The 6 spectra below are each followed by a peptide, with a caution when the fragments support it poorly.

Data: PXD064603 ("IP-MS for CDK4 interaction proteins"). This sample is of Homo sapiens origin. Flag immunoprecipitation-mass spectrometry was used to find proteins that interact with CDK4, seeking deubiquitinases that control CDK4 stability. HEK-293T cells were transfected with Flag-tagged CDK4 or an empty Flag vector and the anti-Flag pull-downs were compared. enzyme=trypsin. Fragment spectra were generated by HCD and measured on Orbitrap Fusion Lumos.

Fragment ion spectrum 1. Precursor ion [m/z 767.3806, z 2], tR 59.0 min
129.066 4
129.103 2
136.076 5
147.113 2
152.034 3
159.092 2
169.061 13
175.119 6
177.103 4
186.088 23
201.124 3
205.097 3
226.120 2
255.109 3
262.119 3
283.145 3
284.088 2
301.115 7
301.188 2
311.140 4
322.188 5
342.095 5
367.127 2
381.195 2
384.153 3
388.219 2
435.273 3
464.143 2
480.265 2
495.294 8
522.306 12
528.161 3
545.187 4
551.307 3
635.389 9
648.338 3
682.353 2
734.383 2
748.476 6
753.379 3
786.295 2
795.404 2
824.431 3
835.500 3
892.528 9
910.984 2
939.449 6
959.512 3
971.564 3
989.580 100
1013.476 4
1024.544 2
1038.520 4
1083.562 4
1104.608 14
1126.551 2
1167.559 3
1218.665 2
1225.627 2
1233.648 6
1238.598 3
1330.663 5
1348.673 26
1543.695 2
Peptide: GQS[Formyl]EDPGSLLSLFR (high)
Elemental formula: C66H104N18O24
Source protein: Amino acid transporter heavy chain SLC3A2 (SLC3A2, P08195)
Protein positions: 511-524
Taxon: Homo sapiens
Peak assignments: 175.119 [y1 +R]; 322.188 [y2 +F]; 435.273 [y3 +L]; 522.306 [y4 +S]; 635.389 [y5 +L]; 748.476 [y6 +L]; 835.500 [y7 +S]; 892.528 [y8 +G]; 989.580 [y9 +P]; 495.294 [y9(2+)]; 1104.608 [y10 +D]; 1233.648 [y11 +E]; 1348.673 [y12 +S[Formyl]]; 186.088 [b2 +GQ]; 301.115 [b3 +S[Formyl]]; 545.187 [b5 +ED]; 786.295 [b8 +PGS]; 971.564 [y9-H2O]; 1330.663 [y12-H2O]; 169.061 [b2-NH3]; 284.088 [b3-NH3]; 528.161 [b5-NH3]; 201.124 [SL internal]

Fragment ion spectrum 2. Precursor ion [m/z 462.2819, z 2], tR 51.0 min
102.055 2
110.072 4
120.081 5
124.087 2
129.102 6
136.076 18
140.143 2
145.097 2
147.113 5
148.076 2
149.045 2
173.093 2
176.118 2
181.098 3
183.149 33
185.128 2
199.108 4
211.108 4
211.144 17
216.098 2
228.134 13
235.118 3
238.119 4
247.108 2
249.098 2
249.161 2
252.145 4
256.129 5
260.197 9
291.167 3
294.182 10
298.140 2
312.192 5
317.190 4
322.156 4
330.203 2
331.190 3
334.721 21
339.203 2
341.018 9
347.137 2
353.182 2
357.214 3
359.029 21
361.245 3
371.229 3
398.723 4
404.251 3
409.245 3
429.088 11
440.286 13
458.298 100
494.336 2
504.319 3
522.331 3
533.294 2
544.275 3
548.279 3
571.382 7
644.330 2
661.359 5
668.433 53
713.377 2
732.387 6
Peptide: [Formyl]-NIPIPTLK (high)
Elemental formula: C43H74N10O12
Peak assignments: 147.113 [y1 +K]; 260.197 [y2 +L]; 361.245 [y3 +T]; 458.298 [y4 +P]; 571.382 [y5 +I]; 668.433 [y6 +P]; 334.721 [y6(2+)]; 256.129 [b2 +[Formyl]-NI]; 353.182 [b3 +P]; 129.102 [y1-H2O]; 440.286 [y4-H2O]; 238.119 [b2-H2O]; 228.134 [a2]; 181.098 [PT-H2O internal]; 183.149 [IP-CO internal]; 199.108 [PT internal]; 211.144 [IP internal]; 294.182 [IPT-H2O internal]; 312.192 [IPT internal]; 409.245 [PIPT internal]; 522.331 [PIPTL internal]

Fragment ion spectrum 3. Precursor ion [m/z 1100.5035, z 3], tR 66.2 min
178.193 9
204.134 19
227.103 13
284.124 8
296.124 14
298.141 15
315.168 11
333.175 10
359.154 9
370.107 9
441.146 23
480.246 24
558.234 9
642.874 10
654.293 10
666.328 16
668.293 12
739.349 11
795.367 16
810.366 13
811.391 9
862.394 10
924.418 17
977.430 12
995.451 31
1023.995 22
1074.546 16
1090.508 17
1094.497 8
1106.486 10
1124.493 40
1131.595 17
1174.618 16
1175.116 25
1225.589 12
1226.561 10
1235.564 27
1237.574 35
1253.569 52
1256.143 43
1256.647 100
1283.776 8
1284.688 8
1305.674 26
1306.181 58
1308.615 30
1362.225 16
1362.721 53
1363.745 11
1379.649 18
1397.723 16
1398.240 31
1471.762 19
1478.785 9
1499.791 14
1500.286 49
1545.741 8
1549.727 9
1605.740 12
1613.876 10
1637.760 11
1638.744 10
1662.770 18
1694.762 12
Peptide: [Formyl]-KSDLFQDDLYPDTAGPEAALEAEEWFEGK (low); alternatively KS[Formyl]DLFQDDLYPDTAGPEAALEAEEWFEGK (very low)
Peak assignments (first sequence): 204.134 [y2 +GK]; 333.175 [y3 +E]; 480.246 [y4 +F]; 666.328 [y5 +W]; 795.367 [y6 +E]; 924.418 [y7 +E]; 995.451 [y8 +A]; 1124.493 [y9 +E]; 1237.574 [y10 +L]; 1308.615 [y11 +A]; 1379.649 [y12 +A]; 1605.740 [y14 +PE]; 1662.770 [y15 +G]; 359.154 [b3 +[Formyl]-KSD]; 862.394 [b7]; 977.430 [b8 +D]; 1090.508 [b9 +L]; 1253.569 [b10 +Y]; 1694.762 [b15]; 315.168 [y3-H2O]; 1106.486 [y9-H2O]; 227.103 [b2-NH3]; 1235.564 [b10-H2O]; 810.366 [b14-H2O(2+)]; 1094.497 [prec-H2O(3+)]; 284.124 [GPE internal]; 298.141 [PEA internal]

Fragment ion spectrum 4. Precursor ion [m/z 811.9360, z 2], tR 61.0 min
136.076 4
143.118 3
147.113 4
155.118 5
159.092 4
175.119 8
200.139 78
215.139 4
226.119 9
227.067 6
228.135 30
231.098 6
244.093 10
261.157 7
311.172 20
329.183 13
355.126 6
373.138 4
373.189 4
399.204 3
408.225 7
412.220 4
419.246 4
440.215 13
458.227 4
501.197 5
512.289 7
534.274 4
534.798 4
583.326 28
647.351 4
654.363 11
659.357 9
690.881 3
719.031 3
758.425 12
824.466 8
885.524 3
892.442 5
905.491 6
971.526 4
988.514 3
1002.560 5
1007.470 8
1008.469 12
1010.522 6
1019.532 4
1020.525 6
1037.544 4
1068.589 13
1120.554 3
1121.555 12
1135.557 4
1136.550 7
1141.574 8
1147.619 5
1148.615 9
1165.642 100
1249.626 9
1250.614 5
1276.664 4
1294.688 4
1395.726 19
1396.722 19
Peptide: [Carbamidomethyl]-GITEPPFGIFVFNK (moderate)
Peak assignments: 147.113 [y1 +K]; 261.157 [y2 +N]; 408.225 [y3 +F]; 654.363 [y5 +FV]; 824.466 [y7 +GI]; 971.526 [y8 +F]; 1068.589 [y9 +P]; 534.798 [y9(2+)]; 1165.642 [y10 +P]; 583.326 [y10(2+)]; 1294.688 [y11 +E]; 1395.726 [y12 +T]; 228.135 [b2 +[Carbamidomethyl]-GI]; 329.183 [b3 +T]; 458.227 [b4 +E]; 1148.615 [y10-NH3]; 1276.664 [y11-H2O]; 311.172 [b3-H2O]; 440.215 [b4-H2O]; 200.139 [a2]; 215.139 [IT internal]; 231.098 [TE internal]; 399.204 [PPFG internal]; 512.289 [PPFGI internal]; 659.357 [PPFGIF internal]; 1396.722 [y12 iso1]

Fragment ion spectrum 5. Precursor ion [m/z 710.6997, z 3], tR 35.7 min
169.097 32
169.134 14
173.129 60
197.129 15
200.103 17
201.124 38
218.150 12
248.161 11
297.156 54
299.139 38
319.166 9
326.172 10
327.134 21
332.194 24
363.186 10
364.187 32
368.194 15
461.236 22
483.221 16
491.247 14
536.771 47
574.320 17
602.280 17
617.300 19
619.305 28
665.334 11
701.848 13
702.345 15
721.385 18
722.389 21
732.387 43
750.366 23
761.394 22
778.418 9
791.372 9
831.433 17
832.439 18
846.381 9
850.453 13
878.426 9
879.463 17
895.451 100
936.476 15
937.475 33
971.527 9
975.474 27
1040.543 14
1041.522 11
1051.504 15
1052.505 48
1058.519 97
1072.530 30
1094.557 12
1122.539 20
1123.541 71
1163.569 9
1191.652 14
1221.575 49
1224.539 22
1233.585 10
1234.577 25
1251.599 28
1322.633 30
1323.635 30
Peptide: AHPPVTSAPLSPPQPN[Deamidated]DLYK (low)
Peak assignments: 750.366 [y6]; 878.426 [y7 +Q]; 975.474 [y8 +P]; 1072.530 [y9 +P]; 536.771 [y9(2+)]; 761.394 [b8]; 971.527 [b10 +PL]; 1040.543 [b11-H2O]

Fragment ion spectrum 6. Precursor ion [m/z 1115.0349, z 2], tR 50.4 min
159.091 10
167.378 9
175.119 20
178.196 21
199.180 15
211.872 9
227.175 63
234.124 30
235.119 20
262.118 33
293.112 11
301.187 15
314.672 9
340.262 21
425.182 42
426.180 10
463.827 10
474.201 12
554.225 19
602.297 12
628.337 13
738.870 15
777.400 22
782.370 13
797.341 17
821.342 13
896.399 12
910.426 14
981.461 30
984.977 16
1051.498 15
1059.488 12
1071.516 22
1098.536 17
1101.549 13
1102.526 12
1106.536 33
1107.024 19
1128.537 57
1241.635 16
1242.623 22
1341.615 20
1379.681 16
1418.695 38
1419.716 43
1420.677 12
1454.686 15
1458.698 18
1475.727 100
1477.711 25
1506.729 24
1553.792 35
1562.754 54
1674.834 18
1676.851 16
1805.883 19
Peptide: NFYELSPHIFALSD[Carbamidomethyl]EAYR (very low); alternatively NFYELSPHIFALSDE[Carbamidomethyl]AYR (very low)
Peak assignments (first sequence): 175.119 [y1 +R]; 797.341 [y6]; 910.426 [y7 +L]; 981.461 [y8 +A]; 1128.537 [y9 +F]; 1475.727 [y12 +PHI]; 1562.754 [y13 +S]; 262.118 [b2 +NF]; 425.182 [b3 +Y]; 554.225 [b4 +E]; 1101.549 [b9]; 1458.698 [y12-NH3]; 234.124 [a2]